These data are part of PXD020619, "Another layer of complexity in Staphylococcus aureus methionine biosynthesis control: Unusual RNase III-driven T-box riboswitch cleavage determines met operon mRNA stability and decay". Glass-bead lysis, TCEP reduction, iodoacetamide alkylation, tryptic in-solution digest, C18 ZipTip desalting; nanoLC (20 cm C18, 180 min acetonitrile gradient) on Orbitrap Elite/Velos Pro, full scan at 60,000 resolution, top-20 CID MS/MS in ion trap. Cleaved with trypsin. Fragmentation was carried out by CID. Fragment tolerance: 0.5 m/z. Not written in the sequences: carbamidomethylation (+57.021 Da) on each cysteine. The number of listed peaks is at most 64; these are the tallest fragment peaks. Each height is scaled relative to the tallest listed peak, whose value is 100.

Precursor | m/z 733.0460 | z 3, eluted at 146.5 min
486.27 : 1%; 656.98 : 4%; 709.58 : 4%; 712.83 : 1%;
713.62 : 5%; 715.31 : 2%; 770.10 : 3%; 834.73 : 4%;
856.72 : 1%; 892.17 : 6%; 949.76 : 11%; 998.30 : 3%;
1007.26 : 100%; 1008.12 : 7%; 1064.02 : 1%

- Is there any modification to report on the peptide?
  Yes. What should be reported: a heavy SILAC label on K13 and a heavy SILAC label on R19.

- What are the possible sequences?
  1) ALDDDEIIELVDK[Label:13C(6)15N(2)]SFGMLR[Label:13C(6)15N(4)]	very high, 99%

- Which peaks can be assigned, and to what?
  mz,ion
486.27,y4
656.98,y11^2
709.58,y18^3
713.62,y12^2
770.10,y13^2
834.73,y14^2
892.17,y15^2
949.76,y16^2
1007.26,y17^2 or b18^2

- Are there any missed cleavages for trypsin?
  There are none.

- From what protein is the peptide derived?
  Peptide methionine sulfoxide reductase MsrB (msrB, A6QGX4), residues 67 to 85.

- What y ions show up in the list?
  y4, y11, y12, y13, y14, y15, y16 and y18.